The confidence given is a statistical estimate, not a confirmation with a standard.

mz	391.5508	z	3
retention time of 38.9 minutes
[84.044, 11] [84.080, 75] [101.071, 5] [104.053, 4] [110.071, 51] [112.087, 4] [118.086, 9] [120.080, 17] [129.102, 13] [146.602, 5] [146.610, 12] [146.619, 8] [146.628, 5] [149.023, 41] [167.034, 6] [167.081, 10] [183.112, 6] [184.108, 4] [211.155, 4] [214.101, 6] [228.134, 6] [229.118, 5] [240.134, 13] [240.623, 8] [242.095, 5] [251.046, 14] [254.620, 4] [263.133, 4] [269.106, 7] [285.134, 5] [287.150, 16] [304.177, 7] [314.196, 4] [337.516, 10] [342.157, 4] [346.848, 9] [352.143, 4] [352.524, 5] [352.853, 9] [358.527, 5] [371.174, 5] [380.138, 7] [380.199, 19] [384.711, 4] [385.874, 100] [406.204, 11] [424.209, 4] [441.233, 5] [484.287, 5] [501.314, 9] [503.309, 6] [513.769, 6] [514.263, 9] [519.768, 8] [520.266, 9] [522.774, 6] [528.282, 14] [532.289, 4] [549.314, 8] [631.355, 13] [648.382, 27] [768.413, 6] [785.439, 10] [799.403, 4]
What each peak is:
| m/z | ion |
|---|---|
| 385.87 | p-NH3³⁺ |
| 84.08 | Imm-K-NH3 |
| 110.07 | Imm-H |
| 648.38 | y5 |
| 120.08 | b2-H2O²⁺ |
| 528.28 | b8²⁺ |
| 240.13 | b2-NH3 |
| 631.36 | y5-NH3 |
| 406.20 | b6-NH3²⁺ |
| 84.04 | Imm-Q-NH3 |
| 785.44 | y6 |
| 118.09 | y1 |
| 501.31 | y4 |
| 520.27 | b8-NH3²⁺ M+1 |
| 514.26 | y8-NH3²⁺ |
| 519.77 | b8-NH3²⁺ |
| 269.11 | internal MH |
| 304.18 | internal FR |
| 228.13 | y2-H2O |
| 522.77 | y8²⁺ |
| 768.41 | y6-NH3 |
| 101.07 | Imm-Q |
| 285.13 | internal HF |
| 484.29 | y4-NH3 |
| 229.12 | y2-NH3 |
| 371.17 | b3-NH3 |
| 441.23 | internal HFR |
| 112.09 | Imm-R-NH3 |
| 263.13 | b4²⁺ |
| 384.71 | y6-NH3²⁺ |
| 254.62 | b4-NH3²⁺ |
| 104.05 | Imm-M |
Matches:
* KQMHFRVQV (0.99)
Monoisotopic mass: 1171.6284 Da; Cleavages seen: 5 of 8; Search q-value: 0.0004; From protein: Cytoplasmic 60S subunit biogenesis factor ZNF622 (ZNF622, Q969S3); Position in protein: 467-475; Taxon: Homo sapiens; Observed mass: 1171.631 Da; Residues the ladder does not order: Q2-M3, R6-Q8

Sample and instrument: The sample material stems from Homo sapiens. Sample conditions: run type: fraction series; strain: SK-N-MC expressing HLA-A*02:01; material: cells; health: Ewing sarcoma; treatment: interferon gamma; dose: 100 IU/mL; time: 24 h; extract: HLA class I peptides (bb7.2 immunoprecipitation); fraction: 8. The experiment did not involve protease digestion of the sample. Run on Orbitrap Fusion, fragmented with HCD.